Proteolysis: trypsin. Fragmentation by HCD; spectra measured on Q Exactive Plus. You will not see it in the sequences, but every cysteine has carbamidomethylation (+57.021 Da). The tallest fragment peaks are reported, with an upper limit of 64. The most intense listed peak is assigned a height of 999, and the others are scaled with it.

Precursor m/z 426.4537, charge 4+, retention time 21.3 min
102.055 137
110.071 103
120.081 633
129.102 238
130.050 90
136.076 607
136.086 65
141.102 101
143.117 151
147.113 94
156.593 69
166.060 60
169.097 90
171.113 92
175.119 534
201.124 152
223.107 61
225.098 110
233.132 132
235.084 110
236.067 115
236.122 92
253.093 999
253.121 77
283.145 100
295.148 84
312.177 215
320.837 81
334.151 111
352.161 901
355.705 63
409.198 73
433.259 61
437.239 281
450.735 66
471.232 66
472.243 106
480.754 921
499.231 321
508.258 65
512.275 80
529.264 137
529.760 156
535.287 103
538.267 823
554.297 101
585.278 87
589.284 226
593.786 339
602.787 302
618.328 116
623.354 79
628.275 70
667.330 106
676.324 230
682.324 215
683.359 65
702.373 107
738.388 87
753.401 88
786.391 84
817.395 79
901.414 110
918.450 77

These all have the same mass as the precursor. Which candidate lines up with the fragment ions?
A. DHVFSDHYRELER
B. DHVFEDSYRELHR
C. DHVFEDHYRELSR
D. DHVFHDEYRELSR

Option B: DHVFEDSYRELHR.

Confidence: confident, 99%
Interpreted peaks: 175.119 is y1, 312.177 is y2, 156.593 is y2(2+), 554.297 is y4, 355.705 is y5(2+), 437.239 is y6(2+), 480.754 is y7(2+), 320.837 is y7(3+), 538.267 is y8(2+), 602.787 is y9(2+), 676.324 is y10(2+), 253.093 is b2, 352.161 is b3, 499.231 is b4, 628.275 is b5, 295.148 is y2-NH3, 472.243 is y7-NH3(2+), 529.264 is y8-H2O(2+), 529.760 is y8-NH3(2+), 593.786 is y9-H2O(2+), 235.084 is b2-H2O, 334.151 is b3-H2O, 225.098 is a2, 471.232 is a4, 102.055 is E immonium, 110.071 is H immonium, 120.081 is F immonium, 136.076 is Y immonium